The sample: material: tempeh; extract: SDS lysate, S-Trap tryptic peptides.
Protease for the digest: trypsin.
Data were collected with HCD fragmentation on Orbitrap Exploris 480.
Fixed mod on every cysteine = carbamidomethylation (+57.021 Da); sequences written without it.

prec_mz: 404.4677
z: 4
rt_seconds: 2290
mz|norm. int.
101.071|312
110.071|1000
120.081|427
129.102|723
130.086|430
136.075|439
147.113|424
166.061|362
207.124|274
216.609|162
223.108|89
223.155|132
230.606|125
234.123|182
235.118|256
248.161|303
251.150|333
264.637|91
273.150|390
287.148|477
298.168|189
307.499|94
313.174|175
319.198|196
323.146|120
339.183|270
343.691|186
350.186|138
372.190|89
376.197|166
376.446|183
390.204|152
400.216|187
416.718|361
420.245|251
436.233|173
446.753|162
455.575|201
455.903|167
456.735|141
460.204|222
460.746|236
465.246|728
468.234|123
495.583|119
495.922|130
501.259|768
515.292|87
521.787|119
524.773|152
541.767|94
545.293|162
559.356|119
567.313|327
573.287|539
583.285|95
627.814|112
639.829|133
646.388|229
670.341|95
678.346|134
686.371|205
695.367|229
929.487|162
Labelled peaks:
ion	m/z
y1 +K	147.11
y2 +T	248.16
y3 +A	319.20
y4 +T	420.25
y5 +F	567.31
y6 +Q	695.37
y7++ +H	416.72
y8 +P	929.49
y8++	465.25
y9++ +L	521.79
y12+++ +GQH	455.58
y13+++ +H	501.26
y13++++	376.20
b2 +IH	251.15
b4 +GQ	436.23
b5 +H	573.29
b5++	287.15
b6 +L	686.37
b6++	343.69
b8++ +PH	460.75
b8+++	307.50
b9++ +Q	524.77
b9+++	350.19
y1-H2O	129.10
y1-NH3	130.09
y6-NH3	678.35
y6-H2O++	339.18
y8-NH3++	456.74
b11-H2O++	639.83
a2	223.16
a5	545.29
parent-NH3++++	400.22
internal PH-CO	207.12
internal PH	235.12
internal HGQ	323.15
internal HGQH	460.20
immonium Q	101.07
immonium H	110.07
immonium F	120.08
y13++++ iso1	376.45
First choice: IHGQHLPHQFTATK
Estimated confidence: very high
Error: -0.6 ppm; Share of listed intensity explained: 75%; Bonds covered: 12 of 13; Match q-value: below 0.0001; Measured neutral mass: 1613.842 Da; Residues whose order the peaks leave open: G3-Q4